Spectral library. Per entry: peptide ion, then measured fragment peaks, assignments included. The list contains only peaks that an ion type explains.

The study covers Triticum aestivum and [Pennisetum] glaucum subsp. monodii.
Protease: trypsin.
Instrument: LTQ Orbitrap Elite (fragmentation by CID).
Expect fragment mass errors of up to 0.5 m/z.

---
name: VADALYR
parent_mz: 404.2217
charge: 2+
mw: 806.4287
mz_values: [136.1, 143.1, 170.9, 175.1, 268.2, 286.1, 338.2, 451.2, 522.3, 637.4, 638.4, 708.4, 709.3]
intensity_values: [5, 10, 16, 16, 100, 13, 9, 10, 17, 58, 15, 12, 6]
annotation: ["Y immonium", "a2", "b2", "y1", "b3-H2O", "b3", "y2", "y3", "y4", "y5", "y5 M+1", "y6", "y6 M+1"]
Estimated probability: 0.98

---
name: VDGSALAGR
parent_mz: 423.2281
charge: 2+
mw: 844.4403
mz_values: [175.1, 215.0, 232.1, 272.3, 303.1, 341.1, 359.2, 487.3, 488.3, 574.3, 614.4, 631.4, 632.4, 746.5]
intensity_values: [18, 43, 23, 14, 66, 21, 27, 76, 27, 15, 10, 100, 40, 23]
annotation: ["y1", "b2", "y2", "b3", "y3", "b4-H2O", "b4", "y5", "y5 M+1", "y6", "b7", "y7", "y7 M+1", "y8"]
Estimated probability: 0.99

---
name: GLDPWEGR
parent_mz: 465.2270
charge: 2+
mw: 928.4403
mz_values: [143.0, 171.0, 232.0, 274.1, 286.1, 322.8, 361.1, 380.3, 383.0, 547.3, 548.4, 644.4, 645.3, 698.3, 759.4, 760.4]
intensity_values: [12, 21, 7, 3, 40, 92, 4, 93, 3, 7, 2, 100, 37, 3, 55, 19]
annotation: ["a2", "b2", "y2", "y4^2", "b3", "y5^2", "y3", "y6^2", "b4", "y4", "y4 M+1", "y5", "y5 M+1", "b6", "y6", "y6 M+1"]
Estimated probability: 0.99

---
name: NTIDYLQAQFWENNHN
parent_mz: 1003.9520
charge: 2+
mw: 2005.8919
mz_values: [498.4, 589.3, 609.3, 627.3, 702.5, 703.4, 813.5, 814.6, 830.6, 919.5, 960.5, 961.6, 1088.5, 1089.6, 1142.5, 1159.6, 1160.5, 1176.7, 1194.7, 1195.7, 1270.6, 1287.6, 1288.6, 1380.7, 1400.7, 1401.7, 1509.8, 1563.9, 1564.9, 1678.7, 1679.7]
intensity_values: [17, 22, 12, 39, 14, 18, 77, 17, 10, 19, 91, 58, 28, 10, 18, 100, 30, 17, 27, 10, 52, 48, 25, 13, 38, 17, 13, 15, 10, 19, 18]
annotation: ["y4", "b5-H2O", "y5-H2O", "y5", "b6-H2O", "b6-NH3", "y6", "y6 M+1", "b7-H2O", "b8", "y7", "y7 M+1", "y8", "y8 M+1", "y9-NH3", "y9", "y9 M+1", "b10-H2O", "b10", "b10 M+1", "y10-NH3", "y10", "y10 M+1", "b11", "y11", "y11 M+1", "b12", "y12", "y12 M+1", "y13", "y13 M+1"]
Estimated probability: 0.99

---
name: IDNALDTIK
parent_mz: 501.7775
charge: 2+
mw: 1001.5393
mz_values: [229.0, 343.1, 361.2, 386.1, 387.6, 414.2, 476.2, 477.1, 527.4, 589.4, 590.3, 625.2, 660.4, 661.4, 757.4, 774.5, 775.5, 872.4, 889.5, 890.5]
intensity_values: [29, 15, 16, 12, 18, 16, 44, 7, 9, 83, 22, 6, 43, 11, 8, 100, 36, 12, 37, 16]
annotation: ["b2", "b3", "y3", "a4", "y7^2", "b4", "y4", "y4 M+1", "b5", "y5", "y5 M+1", "b6-NH3", "y6", "y6 M+1", "y7-NH3", "y7", "y7 M+1", "y8-NH3", "y8", "y8 M+1"]
Estimated probability: 0.99